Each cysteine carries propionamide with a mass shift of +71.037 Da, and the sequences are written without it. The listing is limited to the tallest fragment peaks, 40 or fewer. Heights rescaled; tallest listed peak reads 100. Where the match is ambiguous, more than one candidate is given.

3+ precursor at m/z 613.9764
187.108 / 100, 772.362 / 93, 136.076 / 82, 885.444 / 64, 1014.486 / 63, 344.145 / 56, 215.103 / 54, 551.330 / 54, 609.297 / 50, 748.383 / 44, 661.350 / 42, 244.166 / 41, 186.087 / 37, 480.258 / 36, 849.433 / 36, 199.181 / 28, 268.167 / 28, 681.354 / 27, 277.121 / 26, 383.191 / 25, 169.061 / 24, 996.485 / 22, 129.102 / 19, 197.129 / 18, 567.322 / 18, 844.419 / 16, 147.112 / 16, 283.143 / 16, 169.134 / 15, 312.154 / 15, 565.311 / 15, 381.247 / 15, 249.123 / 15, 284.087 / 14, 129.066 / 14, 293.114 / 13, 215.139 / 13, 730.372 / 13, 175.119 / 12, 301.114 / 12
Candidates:
* GQDPVAIYFTSGTTGTPK	firm
Modifications: none
Chemical formula: C82H126N20O28
Monoisotopic mass: 1838.9050 Da
Precursor error: +1.3 ppm
Share of listed intensity explained: 39%
Backbone bonds with an ion: 9 of 17
Protein: medium-chain acyl-CoA ligase (ACSM5, E1BHV3)
Measured neutral mass: 1838.907 Da
Assigned peaks:
147.11  y1+
244.17  y2+
661.35  y7+
748.38  y8+
849.43  y9+
186.09  b2+
301.11  b3+
681.35  b7+
844.42  b8+
129.10  y1-H2O+
730.37  y8-H2O+
169.06  b2-NH3+
284.09  b3-NH3+
268.17  int. PVA
312.15  int. DPV
381.25  int. PVAI
383.19  int. DPVA
136.08  immonium Y
Further peaks fit a co-eluting peptide: DVELYEAFSR [z=2] - y1+ 175.12, b2+ 215.10, b3+ 344.15, y4+ 480.26, y5+ 609.30, y6+ 772.36, y7+ 885.44, y8+ 1014.49

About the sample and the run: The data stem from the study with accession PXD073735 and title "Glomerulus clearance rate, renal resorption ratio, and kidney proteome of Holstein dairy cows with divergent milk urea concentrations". Sampled organism(s): Bos taurus. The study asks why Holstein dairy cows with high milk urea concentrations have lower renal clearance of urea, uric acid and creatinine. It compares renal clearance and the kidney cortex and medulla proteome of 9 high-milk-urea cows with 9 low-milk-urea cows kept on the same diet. Digestion was done with trypsin. The measurements were made on Q Exactive HF.